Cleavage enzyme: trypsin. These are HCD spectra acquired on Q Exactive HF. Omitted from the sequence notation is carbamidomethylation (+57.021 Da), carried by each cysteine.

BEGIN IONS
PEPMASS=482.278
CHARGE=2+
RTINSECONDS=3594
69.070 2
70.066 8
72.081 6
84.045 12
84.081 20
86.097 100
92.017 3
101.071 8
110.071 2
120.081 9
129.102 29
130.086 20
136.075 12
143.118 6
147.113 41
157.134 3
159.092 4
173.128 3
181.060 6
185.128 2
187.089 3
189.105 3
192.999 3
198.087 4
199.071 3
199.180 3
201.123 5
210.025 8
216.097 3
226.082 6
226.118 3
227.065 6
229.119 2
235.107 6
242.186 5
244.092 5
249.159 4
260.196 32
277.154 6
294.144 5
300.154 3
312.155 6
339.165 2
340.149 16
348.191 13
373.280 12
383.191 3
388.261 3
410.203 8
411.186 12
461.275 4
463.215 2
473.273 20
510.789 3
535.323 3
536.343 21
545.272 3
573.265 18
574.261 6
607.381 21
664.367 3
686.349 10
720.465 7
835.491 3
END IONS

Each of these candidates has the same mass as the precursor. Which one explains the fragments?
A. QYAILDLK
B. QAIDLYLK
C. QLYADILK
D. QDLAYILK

The answer is D, QDLAYILK. The b and y ions that match come to 3 for A, 4 for B, 4 for C and 8 for D.

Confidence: 99%
What each peak is: 147.113 is y1+ | 260.196 is y2+ | 373.280 is y3+ | 536.343 is y4+ | 607.381 is y5+ | 720.465 is y6+ | 835.491 is y7+ | 244.092 is b2+ | 129.102 is y1-H2O+ | 130.086 is y1-NH3+ | 242.186 is y2-H2O+ | 226.082 is b2-H2O+ | 227.065 is b2-NH3+ | 339.165 is b3-H2O+ | 340.149 is b3-NH3+ | 410.203 is b4-H2O+ | 411.186 is b4-NH3+ | 573.265 is b5-H2O+ | 686.349 is b6-H2O+ | 101.071 is a1+ | 216.097 is a2+ | 473.273 is precursor-H2O++ | 157.134 is int LA-CO | 185.128 is int LA | 201.123 is int DL-CO | 229.119 is int DL | 235.107 is int AY | 249.159 is int YI-CO | 277.154 is int YI | 300.154 is int DLA | 348.191 is int LAY | 461.275 is int LAYI | 463.215 is int DLAY | 84.045 is imm. Q-NH3 | 84.081 is imm. K-NH3 | 86.097 is imm. L/I | 136.075 is imm. Y